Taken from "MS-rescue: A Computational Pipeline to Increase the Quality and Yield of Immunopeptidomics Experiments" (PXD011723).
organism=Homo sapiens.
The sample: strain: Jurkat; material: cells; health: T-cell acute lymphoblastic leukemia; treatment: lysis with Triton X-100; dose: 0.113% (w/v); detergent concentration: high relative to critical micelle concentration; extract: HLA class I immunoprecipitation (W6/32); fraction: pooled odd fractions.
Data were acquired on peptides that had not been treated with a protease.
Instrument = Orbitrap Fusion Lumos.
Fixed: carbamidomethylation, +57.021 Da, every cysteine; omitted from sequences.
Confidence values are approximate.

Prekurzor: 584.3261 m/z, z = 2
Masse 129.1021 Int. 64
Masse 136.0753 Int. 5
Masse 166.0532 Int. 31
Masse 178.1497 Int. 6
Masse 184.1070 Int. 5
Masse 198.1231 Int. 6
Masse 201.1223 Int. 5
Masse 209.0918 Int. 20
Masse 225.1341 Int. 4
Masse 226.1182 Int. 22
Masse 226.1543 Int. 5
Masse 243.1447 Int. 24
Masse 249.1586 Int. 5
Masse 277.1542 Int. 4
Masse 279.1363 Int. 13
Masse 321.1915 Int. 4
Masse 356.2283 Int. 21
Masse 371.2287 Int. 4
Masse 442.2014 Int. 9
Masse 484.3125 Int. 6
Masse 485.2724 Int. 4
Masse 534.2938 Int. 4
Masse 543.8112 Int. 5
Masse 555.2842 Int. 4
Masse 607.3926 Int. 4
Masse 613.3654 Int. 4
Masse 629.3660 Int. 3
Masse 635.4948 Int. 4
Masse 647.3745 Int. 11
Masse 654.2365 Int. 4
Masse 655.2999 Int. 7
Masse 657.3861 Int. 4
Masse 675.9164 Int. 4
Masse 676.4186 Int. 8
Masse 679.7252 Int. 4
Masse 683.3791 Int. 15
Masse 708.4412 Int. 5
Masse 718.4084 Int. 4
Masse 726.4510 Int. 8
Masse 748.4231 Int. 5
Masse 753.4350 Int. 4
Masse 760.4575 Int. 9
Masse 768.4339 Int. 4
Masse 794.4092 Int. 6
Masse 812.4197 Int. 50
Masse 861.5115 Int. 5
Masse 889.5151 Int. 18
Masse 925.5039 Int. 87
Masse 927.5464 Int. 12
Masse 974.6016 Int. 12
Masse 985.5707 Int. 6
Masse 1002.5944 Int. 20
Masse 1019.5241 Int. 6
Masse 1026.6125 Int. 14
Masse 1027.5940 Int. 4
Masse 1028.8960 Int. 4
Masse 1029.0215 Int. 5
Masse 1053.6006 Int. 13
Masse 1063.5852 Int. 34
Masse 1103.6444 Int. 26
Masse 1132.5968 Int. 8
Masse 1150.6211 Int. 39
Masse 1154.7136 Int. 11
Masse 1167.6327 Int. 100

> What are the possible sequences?
NKIEKIYIM[Oxidation]
Confidence: 0.99

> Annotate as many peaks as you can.
imm Y = 136.08, y1 = 166.05, b2-H2O = 225.13, b2-NH3 = 226.12, b2 = 243.14, internal IY-CO = 249.16, internal IY = 277.15, y2 = 279.14, b3 = 356.23, internal KIE = 371.23, y3 = 442.20, internal IEKI = 484.31, b4 = 485.27, internal EKIY = 534.29, y4 = 555.28, b5 = 613.37, y5 = 683.38, b6-H2O = 708.44, b6 = 726.45, y6-CH4SO = 748.42, y6-H2O = 794.41, y6 = 812.42, y7-CH4SO = 861.51, b7 = 889.52, y7 = 925.50, a8 = 974.60, b8-NH3 = 985.57, b8 = 1002.59, y8 = 1053.60

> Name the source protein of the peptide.
Tumor necrosis factor receptor superfamily member 8 (TNFRSF8, P28908), residues 512 to 520.